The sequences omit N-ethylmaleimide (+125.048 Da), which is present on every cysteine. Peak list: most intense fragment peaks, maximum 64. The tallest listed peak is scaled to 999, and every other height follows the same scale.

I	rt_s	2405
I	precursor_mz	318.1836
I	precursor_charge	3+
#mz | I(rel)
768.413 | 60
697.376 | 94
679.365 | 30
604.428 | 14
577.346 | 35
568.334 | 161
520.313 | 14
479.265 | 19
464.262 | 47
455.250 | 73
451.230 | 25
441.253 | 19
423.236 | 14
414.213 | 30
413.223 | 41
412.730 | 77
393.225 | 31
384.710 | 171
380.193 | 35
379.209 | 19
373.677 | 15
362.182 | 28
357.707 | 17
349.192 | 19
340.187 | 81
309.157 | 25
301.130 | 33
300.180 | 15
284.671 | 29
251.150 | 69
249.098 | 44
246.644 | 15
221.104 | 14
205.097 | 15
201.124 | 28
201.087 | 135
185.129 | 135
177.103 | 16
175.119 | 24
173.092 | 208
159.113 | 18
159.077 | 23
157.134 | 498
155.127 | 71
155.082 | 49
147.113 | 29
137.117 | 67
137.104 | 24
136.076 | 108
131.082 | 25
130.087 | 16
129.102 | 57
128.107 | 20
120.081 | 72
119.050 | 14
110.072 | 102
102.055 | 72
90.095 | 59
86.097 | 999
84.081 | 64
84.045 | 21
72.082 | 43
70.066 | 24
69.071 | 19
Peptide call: ALAELHYK[Label:13C(6)15N(2)]
Probability correct: 0.99
Runners-up: nothing close
Modified residues: a heavy SILAC label on K8; Elemental formula: C38[13C]6H69N9[15N]2O12; Theoretical neutral mass: 951.5269 Da; Cleavages seen: 6 of 7; Protein's organism: Drosophila melanogaster; Measured neutral mass: 951.529 Da; Order taken from the database: H6-Y7
Fragment assignments: 155.127 = y1 | 455.250 = y3 | 568.334 = y4 | 284.671 = y4++ | 697.376 = y5 | 349.192 = y5++ | 768.413 = y6 | 384.710 = y6++ | 441.253 = y7++ | 185.129 = b2 | 137.117 = y1-H2O | 300.180 = y2-H2O | 679.365 = y5-H2O | 340.187 = y5-H2O++ | 157.134 = a2 | 173.092 = internal AE-CO | 201.087 = internal AE | 251.150 = internal LH | 301.130 = internal HY | 362.182 = internal ELH-H2O | 380.193 = internal ELH | 414.213 = internal LHY | 451.230 = internal AELH | 84.045 = imm E-H2O | 86.097 = imm L/I | 102.055 = imm E | 110.072 = imm H | 136.076 = imm Y

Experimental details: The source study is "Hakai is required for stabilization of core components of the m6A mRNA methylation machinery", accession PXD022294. Species of origin: Drosophila melanogaster. The protease here was trypsin. The mass spectrometer used was Q Exactive Plus, with HCD as the fragmentation method.